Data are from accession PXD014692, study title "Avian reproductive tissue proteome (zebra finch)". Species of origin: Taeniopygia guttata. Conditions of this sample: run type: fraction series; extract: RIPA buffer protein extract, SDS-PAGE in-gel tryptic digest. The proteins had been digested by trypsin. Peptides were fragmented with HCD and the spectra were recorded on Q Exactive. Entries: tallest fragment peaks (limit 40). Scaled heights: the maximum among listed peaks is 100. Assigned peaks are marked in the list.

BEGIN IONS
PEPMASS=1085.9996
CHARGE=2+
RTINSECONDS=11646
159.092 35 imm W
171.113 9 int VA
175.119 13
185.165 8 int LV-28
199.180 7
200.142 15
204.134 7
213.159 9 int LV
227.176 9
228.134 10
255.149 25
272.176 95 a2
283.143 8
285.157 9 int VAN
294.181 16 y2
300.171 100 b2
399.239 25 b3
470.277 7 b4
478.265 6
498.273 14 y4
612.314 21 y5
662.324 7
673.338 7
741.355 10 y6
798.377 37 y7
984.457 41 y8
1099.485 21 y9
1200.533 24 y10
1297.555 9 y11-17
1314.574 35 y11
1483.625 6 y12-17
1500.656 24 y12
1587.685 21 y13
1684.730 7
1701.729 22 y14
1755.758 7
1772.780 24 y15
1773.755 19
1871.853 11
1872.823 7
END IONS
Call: WLVANSWNTDWGENGFFK
Estimated probability: 99%
Modifications: none | Chemical formula: C103H135N25O28 | Calculated mass: 2169.9908 Da | Precursor mass error: -2.9 ppm | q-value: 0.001 | Observed mass: 2169.985 Da | Specificity: one end was not made by the enzyme